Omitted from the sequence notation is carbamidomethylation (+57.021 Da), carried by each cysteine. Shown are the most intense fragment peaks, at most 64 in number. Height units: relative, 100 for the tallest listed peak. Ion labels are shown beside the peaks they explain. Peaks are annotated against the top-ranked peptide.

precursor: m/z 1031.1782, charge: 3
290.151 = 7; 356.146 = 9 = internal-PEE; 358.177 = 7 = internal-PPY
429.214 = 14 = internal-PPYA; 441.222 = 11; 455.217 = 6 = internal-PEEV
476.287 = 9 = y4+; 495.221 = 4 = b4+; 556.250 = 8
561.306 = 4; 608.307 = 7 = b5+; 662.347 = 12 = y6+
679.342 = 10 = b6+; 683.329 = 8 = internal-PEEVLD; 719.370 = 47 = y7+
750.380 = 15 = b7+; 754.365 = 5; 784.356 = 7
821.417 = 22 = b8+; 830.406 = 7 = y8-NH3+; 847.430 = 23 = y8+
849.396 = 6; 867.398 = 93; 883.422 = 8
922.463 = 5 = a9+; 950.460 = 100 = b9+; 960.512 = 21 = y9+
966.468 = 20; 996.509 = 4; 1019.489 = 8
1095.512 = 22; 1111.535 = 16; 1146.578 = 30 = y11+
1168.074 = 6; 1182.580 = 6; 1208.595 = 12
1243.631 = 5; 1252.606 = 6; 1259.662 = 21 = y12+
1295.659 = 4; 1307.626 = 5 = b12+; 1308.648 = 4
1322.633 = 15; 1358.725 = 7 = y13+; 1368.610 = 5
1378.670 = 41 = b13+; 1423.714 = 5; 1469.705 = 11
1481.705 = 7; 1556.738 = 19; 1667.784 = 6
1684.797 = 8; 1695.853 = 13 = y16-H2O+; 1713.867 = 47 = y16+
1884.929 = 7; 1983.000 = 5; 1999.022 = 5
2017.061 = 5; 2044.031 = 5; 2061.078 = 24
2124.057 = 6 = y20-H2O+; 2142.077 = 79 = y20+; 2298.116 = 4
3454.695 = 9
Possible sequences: {"HELDIAAAEPPYAPEEVLDALQGGETLSR": "99%"}
Modified residues: none
Share of listed intensity explained: 59%
Cleavages seen: 16 of 28
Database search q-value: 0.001
Observed mass: 3090.513 Da
Order taken from the database: H1-D4, P10-Y12, P14-E16, D19-A20, G24-E25, T26-R29

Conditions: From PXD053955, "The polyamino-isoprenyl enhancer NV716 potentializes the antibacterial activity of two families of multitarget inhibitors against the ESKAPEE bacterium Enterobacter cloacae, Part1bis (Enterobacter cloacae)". Taxon: Enterobacter cloacae. The sample: strain: ATCC 23355; material: cell lysate; extract: streptavidin enrichment of click-labelled proteins. Proteolysis: trypsin. The peptides were measured on Q Exactive Plus. These are deconvoluted peaks, so an ion of higher charge, the precursor included, can appear at its 1+ m/z.